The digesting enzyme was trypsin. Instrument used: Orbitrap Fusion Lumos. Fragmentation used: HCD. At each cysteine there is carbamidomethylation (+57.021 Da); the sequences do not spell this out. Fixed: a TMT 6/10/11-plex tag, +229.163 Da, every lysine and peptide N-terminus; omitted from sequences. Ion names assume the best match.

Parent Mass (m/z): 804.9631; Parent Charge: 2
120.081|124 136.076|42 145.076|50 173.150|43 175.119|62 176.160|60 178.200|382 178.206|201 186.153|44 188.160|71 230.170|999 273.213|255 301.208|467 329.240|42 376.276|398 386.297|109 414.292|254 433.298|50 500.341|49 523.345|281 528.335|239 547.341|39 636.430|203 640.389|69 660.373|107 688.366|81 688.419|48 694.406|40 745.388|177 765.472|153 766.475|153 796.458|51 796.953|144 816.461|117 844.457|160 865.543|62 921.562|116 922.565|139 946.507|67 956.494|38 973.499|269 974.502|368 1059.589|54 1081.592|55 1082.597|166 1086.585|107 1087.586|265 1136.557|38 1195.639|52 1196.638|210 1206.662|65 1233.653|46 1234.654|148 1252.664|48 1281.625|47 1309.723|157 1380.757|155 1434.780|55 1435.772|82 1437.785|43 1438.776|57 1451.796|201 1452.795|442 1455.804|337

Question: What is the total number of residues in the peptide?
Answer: 10 residues in total.

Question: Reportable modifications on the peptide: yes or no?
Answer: No, nothing to report.

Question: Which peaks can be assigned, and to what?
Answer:
y1 +K	376.276
y2 +F	523.345
y3 +L	636.430
y4 +E	765.472
y6 +GV	921.562
y7 +C	1081.592
y8 +N	1195.639
b1 +A	301.208
b2 +L	414.292
b3 +N	528.335
b4 +C	688.366
b5 +G	745.388
b6 +V	844.457
b7 +E	973.499
b8 +L	1086.585
b9 +F	1233.653
a1	273.213
a2	386.297
a3	500.341
a4	660.373
a6	816.461
parent-NH3++	796.458
immonium F	120.081
intact tag	230.170
y4 iso1	766.475

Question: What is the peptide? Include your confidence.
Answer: {"ALNCGVELFK": "99%"}

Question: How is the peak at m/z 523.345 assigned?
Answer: The peak at m/z 523.345 belongs to y2, i.e. the last 2 residues (FK), charge 1+.